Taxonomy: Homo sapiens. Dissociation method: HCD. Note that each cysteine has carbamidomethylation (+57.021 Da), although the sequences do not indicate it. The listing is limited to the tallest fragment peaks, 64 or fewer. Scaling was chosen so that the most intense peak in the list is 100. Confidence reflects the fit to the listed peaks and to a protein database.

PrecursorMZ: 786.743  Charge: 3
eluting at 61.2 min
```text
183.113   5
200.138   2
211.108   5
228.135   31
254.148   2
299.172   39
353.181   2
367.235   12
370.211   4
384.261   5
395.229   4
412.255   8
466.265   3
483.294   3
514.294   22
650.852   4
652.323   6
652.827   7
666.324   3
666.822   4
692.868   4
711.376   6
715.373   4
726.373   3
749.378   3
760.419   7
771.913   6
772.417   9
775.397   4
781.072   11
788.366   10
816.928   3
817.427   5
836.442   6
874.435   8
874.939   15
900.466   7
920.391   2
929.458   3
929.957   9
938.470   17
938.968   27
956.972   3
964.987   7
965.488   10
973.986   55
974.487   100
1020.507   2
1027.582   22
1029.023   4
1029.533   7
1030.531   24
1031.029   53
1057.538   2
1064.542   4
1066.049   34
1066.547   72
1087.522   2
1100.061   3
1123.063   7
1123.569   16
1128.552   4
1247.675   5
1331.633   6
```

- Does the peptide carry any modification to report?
  No, there is none to report.

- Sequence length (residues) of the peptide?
  Length: 21 residues.

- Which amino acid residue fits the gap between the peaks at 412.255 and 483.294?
  For a gap of 71.039, the match is alanine (A), with residue mass 71.037.

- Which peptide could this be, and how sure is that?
  LNALAQDTFHGYPGITEELLR (0.99)

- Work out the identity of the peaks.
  [(200.14, "a_2+"), (211.11, "b_2-NH3+"), (228.14, "b_2+"), (299.17, "b_3+"), (370.21, "internal NALA"), (384.26, "y_3-NH3+"), (395.23, "b_4-NH3+"), (412.26, "b_4+"), (466.27, "b_5-NH3+"), (483.29, "b_5+"), (514.29, "y_9++"), (666.32, "b_12++"), (666.82, "b_12++ isotope"), (692.87, "y_12++"), (726.37, "b_7+"), (760.42, "y_6+"), (781.07, "parent-NH3+++"), (816.93, "y_14++"), (817.43, "y_14++ isotope"), (874.44, "y_15++"), (874.94, "y_15++ isotope"), (929.46, "y_16-H2O++"), (929.96, "y_16-NH3++"), (938.47, "y_16++"), (938.97, "y_16++ isotope"), (964.99, "y_17-H2O++"), (965.49, "y_17-NH3++"), (973.99, "y_17++"), (974.49, "b_9+"), (1027.58, "y_9+"), (1030.53, "y_18++"), (1031.03, "y_18++ isotope"), (1057.54, "y_19-NH3++"), (1066.05, "y_19++"), (1066.55, "y_19++ isotope"), (1123.06, "y_20++"), (1123.57, "y_20++ isotope"), (1247.68, "y_11+"), (1331.63, "b_12+")]

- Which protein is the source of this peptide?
  COMM domain-containing protein 1 (COMMD1, Q8N668), residues 16 to 36.

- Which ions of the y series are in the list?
  y6, y9, y11, y12, y14, y15, y16, y17, y18, y19 and y20.